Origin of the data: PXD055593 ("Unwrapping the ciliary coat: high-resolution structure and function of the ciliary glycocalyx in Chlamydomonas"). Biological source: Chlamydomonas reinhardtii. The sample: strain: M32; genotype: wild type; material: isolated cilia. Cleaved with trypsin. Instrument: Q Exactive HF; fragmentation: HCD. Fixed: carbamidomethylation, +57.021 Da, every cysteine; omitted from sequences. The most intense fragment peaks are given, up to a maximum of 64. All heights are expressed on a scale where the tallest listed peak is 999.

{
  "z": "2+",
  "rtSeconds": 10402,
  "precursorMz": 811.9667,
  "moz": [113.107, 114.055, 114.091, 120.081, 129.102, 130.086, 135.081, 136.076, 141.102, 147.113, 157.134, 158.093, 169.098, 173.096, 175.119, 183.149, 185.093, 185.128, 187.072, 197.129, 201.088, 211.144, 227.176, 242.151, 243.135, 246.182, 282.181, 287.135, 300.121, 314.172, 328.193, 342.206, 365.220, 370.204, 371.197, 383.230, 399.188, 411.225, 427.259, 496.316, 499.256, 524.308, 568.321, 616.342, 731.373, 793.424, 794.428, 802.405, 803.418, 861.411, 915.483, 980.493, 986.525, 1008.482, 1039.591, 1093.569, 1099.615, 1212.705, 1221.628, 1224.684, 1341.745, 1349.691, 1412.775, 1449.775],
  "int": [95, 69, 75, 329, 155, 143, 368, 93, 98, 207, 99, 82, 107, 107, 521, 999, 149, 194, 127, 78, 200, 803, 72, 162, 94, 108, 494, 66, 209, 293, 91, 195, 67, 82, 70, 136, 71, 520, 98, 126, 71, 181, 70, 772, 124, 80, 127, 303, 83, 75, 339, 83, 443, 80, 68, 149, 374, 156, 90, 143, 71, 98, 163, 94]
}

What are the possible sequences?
{"PLAELLALADAGLAER": 0.99}

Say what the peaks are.
internal LA-CO	157.134
y1-NH3	158.093
y1	175.119
a2	183.149
internal LA	185.128
internal AD	187.072
internal AE	201.088
b2	211.144
internal LL	227.176
internal AGL	242.151
internal EL	243.135
b3	282.181
y2-NH3	287.135
internal LAE	314.172
a4	383.230
b4	411.225
a5	496.316
b5	524.308
y6	616.342
y7	731.373
y8	802.405
y9	915.483
y10	986.525
y11	1099.615
y12	1212.705
y13	1341.745
y14	1412.775

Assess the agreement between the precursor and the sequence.
Error in ppm: +9.2 (calculated m/z 811.9592).

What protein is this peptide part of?
Flagellar associated protein (CHLRE_14g614850v5, A0A2K3CXH6), residues 1263 to 1278.

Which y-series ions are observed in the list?
y1, y6, y7, y8, y9, y10, y11, y12, y13 and y14.

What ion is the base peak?
The signal at m/z 183.149 corresponds to a2, namely the first 2 residues (PL), charge 1+, minus CO.